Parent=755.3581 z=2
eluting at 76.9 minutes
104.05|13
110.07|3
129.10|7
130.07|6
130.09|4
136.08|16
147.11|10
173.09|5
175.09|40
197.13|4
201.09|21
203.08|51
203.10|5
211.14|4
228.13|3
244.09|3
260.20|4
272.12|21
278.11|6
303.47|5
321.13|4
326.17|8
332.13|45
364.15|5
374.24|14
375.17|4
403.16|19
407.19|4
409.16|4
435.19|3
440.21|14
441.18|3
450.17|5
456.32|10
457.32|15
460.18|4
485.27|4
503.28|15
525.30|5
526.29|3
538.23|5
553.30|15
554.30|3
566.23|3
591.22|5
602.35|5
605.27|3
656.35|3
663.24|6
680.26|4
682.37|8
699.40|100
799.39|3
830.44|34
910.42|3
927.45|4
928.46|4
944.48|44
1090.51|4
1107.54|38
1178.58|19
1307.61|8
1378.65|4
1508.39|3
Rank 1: MAEAYNMPVENIK (0.99)
PTMs: none
Theoretical neutral mass: 1508.7003 Da
Precursor mass error: +0.9 ppm
Share of listed intensity explained: 83%
Backbone bonds with an ion: 11 of 12
Protein: Trigger factor (tig, A0ABM5LZT8)
Organism: Bacillus atrophaeus
Observed mass: 1508.702 Da
Order not shown by the fragments: M1-A2
Ions assigned:
104.05 → imm. M
129.10 → y1-H2O
130.09 → y1-NH3
136.08 → imm. Y
147.11 → y1
173.09 → internal-AE-CO
175.09 → a2
197.13 → internal-PV
201.09 → internal-AE
203.08 → b2
228.13 → internal-NI
244.09 → internal-EN
260.20 → y2
272.12 → internal-AEA
278.11 → internal-YN
326.17 → internal-PVE
332.13 → b3
374.24 → y3
375.17 → a4
403.16 → b4
409.16 → internal-YNM
435.19 → internal-AEAY
440.21 → internal-PVEN
485.27 → y4-H2O
503.28 → y4
538.23 → a5
553.30 → internal-PVENI
566.23 → b5
602.35 → y5
663.24 → b6-NH3
682.37 → y6-NH3
699.40 → y6
830.44 → y7
927.45 → y8-NH3
928.46 → y8-NH3+i
944.48 → y8
1107.54 → y9
1178.58 → y10

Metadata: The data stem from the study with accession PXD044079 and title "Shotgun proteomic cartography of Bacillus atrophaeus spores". The sample was prepared from Bacillus atrophaeus ATCC 9372. Sample details: strain: ATCC 9372; material: spores; extract: SDS-PAGE single band, trypsin digest. Digestion of the proteins employed trypsin. Analysis was carried out on Q Exactive HF.